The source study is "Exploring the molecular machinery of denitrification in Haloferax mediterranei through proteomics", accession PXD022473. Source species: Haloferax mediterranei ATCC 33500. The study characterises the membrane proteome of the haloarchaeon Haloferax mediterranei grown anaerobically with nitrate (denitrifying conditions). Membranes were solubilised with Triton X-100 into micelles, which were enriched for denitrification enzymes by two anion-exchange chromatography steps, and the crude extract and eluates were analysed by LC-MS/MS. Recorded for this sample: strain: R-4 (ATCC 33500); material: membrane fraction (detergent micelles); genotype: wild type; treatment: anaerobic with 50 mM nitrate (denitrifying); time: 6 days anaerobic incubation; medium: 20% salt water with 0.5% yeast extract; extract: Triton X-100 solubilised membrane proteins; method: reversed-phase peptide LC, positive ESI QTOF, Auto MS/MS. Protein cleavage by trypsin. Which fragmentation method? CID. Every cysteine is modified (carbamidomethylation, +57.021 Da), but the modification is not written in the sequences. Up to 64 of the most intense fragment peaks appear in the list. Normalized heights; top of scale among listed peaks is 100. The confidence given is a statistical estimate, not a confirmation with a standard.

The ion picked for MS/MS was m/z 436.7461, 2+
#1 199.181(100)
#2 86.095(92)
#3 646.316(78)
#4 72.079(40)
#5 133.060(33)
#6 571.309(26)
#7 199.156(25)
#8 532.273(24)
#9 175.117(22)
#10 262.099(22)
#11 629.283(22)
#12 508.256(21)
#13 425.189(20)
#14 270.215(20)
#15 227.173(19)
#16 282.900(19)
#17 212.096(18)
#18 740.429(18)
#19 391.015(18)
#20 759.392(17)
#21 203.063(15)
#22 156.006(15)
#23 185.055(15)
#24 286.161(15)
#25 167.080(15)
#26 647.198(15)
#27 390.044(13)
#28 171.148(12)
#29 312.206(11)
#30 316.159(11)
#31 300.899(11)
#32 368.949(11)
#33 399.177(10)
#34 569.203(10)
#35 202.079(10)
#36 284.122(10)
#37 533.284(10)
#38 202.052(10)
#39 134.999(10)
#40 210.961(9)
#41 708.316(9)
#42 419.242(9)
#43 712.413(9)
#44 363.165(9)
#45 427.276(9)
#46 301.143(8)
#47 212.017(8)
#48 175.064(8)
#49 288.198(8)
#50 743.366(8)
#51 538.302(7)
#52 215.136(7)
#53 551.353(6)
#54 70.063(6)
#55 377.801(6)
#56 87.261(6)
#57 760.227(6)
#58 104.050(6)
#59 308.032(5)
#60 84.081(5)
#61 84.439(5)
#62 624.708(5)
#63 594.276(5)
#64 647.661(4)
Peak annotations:
199.181	a2
86.095	immonium L/I
646.316	y5
175.117	y1
629.283	y5-NH3
227.173	b2
759.392	y6
288.198	y2
Sequences that fit: {"LLQDDLR": "favoured"}